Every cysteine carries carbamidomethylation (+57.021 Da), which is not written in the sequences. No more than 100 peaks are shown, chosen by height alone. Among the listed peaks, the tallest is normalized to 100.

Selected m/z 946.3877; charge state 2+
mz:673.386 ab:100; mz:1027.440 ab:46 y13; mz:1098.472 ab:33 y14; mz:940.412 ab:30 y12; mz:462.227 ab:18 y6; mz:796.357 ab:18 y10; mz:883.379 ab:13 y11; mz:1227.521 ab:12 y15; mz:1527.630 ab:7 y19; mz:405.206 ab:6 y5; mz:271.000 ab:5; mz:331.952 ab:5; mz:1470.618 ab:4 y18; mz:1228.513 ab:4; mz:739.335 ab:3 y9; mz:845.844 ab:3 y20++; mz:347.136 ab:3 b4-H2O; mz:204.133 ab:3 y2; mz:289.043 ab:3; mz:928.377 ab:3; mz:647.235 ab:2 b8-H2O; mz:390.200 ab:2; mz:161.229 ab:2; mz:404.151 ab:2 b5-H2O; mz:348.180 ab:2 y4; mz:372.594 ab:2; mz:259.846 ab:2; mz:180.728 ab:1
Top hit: GGSYGGGEEASGSGGGYGGGSGK
ID confidence: 0.99
Modified residues: none; Formula: C75H110N24O34; Theoretical neutral mass: 1890.7616 Da; Precursor error: -0.4 ppm; Explained intensity: 61%; Cleavages seen: 14 of 22; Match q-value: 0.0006; Measured neutral mass: 1890.761 Da; Peptide ends: one end was not made by the enzyme

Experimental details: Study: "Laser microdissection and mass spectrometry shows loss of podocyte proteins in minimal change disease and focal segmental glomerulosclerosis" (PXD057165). Origin (species): Homo sapiens. Recorded for this sample: material: kidney glomeruli (laser-microdissected, FFPE biopsy); clinical group: control (time zero kidney transplant). The protease used was trypsin. Spectrometer: Q Exactive.